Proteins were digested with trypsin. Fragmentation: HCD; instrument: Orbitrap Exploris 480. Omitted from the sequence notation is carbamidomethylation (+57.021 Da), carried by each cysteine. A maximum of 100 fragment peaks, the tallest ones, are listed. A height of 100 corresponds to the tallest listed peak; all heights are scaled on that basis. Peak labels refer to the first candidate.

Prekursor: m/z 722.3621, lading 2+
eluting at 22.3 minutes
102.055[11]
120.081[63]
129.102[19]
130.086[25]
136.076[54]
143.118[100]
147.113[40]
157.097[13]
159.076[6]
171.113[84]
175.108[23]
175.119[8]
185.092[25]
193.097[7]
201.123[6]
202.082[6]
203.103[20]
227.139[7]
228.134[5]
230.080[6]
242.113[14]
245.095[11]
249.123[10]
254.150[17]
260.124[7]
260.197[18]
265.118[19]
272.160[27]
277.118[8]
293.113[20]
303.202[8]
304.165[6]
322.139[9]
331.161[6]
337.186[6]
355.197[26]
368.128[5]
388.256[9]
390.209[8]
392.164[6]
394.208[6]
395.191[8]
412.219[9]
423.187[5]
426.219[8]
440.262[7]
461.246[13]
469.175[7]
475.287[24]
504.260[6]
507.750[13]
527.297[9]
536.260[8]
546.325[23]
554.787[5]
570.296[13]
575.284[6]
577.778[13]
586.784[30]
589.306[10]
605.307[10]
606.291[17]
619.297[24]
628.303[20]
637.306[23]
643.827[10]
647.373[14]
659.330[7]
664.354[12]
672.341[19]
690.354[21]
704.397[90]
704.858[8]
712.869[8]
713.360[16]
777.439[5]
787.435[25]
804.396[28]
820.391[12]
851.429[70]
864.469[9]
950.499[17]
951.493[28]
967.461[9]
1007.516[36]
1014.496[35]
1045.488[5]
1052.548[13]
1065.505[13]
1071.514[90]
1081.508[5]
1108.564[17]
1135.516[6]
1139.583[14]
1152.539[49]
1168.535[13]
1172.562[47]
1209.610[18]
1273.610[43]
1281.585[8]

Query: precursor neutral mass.
1442.710 Da, found by subtracting 1.00728 from the m/z and multiplying the difference by 2.

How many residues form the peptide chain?
It contains 14 residues.

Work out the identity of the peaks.
  147.113 y1
  260.197 y2
  388.256 y3
  475.287 y4
  546.325 y5
  647.373 y6
  704.397 y7
  851.429 y8
  426.219 y8^2
  1014.496 y9
  507.750 y9^2
  1071.514 y10
  536.260 y10^2
  1172.562 y11
  586.784 y11^2
  1273.610 y12
  637.306 y12^2
  171.113 b2
  272.160 b3
  129.102 y1-18
  130.086 y1-17
  787.435 y8-64
  950.499 y9-64
  1007.516 y10-64
  504.260 y10-64^2
  1108.564 y11-64
  554.787 y11-64^2
  577.778 y11-18^2
  1209.610 y12-64
  605.307 y12-64^2
  628.303 y12-18^2
  254.150 b3-18
  355.197 b4-18
  412.219 b5-18
  575.284 b6-18
  143.118 a2
  713.360 precursor-18^2
  159.076 int TG
  175.108 int TT-28
  185.092 int TT-18
  201.123 int VT
  203.103 int TT
  242.113 int TTG-18
  260.124 int TTG
  322.139 int TGY
  368.128 int GYM[+15.9949]
  423.187 int TTGY
  469.175 int TGYM[+15.9949]
  136.076 immonium Y

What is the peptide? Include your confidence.
AVTTGYM[+15.9949]GTASQIK
ID confidence: secure
Next best: none

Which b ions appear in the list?
b2 and b3.